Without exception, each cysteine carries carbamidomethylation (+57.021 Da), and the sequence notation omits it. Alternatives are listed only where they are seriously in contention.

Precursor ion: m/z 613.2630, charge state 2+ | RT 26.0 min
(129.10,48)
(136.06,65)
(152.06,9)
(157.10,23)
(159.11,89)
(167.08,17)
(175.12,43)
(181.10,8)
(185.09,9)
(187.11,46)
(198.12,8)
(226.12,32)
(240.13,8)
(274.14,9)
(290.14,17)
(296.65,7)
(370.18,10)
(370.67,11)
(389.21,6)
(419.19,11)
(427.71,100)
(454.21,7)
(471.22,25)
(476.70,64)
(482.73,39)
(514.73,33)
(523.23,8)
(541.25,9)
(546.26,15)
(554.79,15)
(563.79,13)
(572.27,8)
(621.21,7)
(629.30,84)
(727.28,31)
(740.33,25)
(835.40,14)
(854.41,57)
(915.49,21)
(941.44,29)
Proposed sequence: SVSPQGNS[Phospho]VDR, 0.99
Calculated monoisotopic mass: 1224.5136 Da
Error: -1.8 ppm
Protein match: Neutrophil cytosol factor 4 (NCF4, Q15080)
Location: 159-169
Protein's organism: Homo sapiens
Observed mass: 1224.511 Da
Stretches of unproven order: S1-V2, P4-Q5, G6-S8
Annotation:
- 157.10: internal SP-CO
- 159.11: a2+
- 167.08: internal SP-H2O
- 175.12: y1+
- 185.09: internal SP
- 187.11: b2+
- 198.12: internal PQ-CO
- 226.12: internal PQ
- 274.14: b3+
- 290.14: y2+
- 389.21: y3+
- 427.71: y8-H3PO4++
- 471.22: y9-H3PO4++
- 476.70: y8++
- 572.27: y5-H3PO4+
- 629.30: y6-H3PO4+
- 727.28: y6+
- 854.41: y8-H3PO4+
- 941.44: y9-H3PO4+

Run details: Sample source (organism): Homo sapiens. Recorded for this sample: material: cancer cell line. Protease: trypsin. Instrument = Q Exactive Plus.